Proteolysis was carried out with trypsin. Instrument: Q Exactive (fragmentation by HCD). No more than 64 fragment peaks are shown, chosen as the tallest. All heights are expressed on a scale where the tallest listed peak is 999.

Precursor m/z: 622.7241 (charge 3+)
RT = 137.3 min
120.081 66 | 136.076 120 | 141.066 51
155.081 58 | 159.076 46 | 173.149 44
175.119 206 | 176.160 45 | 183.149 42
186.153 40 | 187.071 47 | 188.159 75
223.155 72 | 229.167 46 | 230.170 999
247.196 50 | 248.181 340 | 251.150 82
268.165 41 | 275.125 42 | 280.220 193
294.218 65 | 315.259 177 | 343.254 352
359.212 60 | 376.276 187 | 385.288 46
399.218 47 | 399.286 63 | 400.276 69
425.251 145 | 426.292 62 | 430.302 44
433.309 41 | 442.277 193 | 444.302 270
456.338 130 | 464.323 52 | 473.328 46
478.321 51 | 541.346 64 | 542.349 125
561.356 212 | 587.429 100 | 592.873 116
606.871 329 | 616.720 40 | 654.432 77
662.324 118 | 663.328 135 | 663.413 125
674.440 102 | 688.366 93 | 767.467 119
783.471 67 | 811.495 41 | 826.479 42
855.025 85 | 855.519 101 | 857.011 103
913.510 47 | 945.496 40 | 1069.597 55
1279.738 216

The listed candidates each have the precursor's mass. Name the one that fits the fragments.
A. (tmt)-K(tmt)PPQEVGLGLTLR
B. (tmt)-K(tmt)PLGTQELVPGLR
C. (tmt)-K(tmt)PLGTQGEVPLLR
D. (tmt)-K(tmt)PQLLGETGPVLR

(tmt)-K(tmt)PLGTQELVPGLR, option B.

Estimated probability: 99%
Fragment ions:
ion	m/z
y1	175.119
y4	442.277
y5	541.346
y6	654.432
y7	783.471
y10	1069.597
y12	1279.738
b1	587.429
b1++	294.218
b3++	399.286
b5++	478.321
b6++	542.349
b7++	606.871
b8++	663.413
y4-NH3	425.251
precursor-H2O+++	616.720
int(PLG)	268.165
whole tag	230.170